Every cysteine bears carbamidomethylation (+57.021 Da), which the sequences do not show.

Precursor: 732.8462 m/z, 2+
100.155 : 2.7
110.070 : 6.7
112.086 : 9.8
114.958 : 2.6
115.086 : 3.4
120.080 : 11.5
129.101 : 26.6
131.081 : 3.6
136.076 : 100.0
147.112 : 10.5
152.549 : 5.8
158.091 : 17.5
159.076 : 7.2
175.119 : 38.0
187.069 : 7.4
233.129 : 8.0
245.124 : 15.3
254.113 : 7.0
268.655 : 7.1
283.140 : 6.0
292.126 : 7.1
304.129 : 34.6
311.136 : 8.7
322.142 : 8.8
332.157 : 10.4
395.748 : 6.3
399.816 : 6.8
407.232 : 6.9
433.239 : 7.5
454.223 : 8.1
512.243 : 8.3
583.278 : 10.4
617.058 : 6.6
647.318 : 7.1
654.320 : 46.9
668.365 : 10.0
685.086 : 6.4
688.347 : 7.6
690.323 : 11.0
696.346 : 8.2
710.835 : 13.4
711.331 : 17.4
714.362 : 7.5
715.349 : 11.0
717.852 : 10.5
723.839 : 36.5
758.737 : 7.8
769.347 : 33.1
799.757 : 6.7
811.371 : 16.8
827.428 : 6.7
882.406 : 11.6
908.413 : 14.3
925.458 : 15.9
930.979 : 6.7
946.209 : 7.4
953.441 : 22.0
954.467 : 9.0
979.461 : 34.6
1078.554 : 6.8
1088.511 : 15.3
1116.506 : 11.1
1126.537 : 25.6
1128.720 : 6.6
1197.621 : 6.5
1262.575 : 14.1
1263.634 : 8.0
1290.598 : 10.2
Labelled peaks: y1 +R = 175.119, y4 +YSS = 512.243, y5 +A = 583.278, y6 +A = 654.320, y7 +D = 769.347, y8 +R = 925.458, b2 +GT = 159.076, b3 +Y = 322.142, b6 +FAR = 696.346, b7 +D = 811.371, b8 +A = 882.406, b9 +A = 953.441, b10 +Y = 1116.506, y1-17 = 158.091, y2-17 = 245.124, y3-17 = 332.157, y8-17 = 908.413, y8-18^2+ = 454.223, y9-17 = 979.461, y10-17 = 1126.537, b3-18 = 304.129, a2 = 131.081, a10 = 1088.511, parent-18^2+ = 723.839, YF internal = 311.136, immonium R-17 = 112.086, immonium F = 120.080, immonium Y = 136.076
Best match: GTYFARDAAYSSR, 0.99
Calculated monoisotopic mass: 1463.6793 Da
Mass error: -1.0 ppm
Cleavages seen: 9 of 12
Order not fixed by the main ion series: G1-T2, F4-A5

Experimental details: Sample conditions: run type: standard. How were the ions fragmented? By HCD. No biological sample was used; the peptides were synthesised.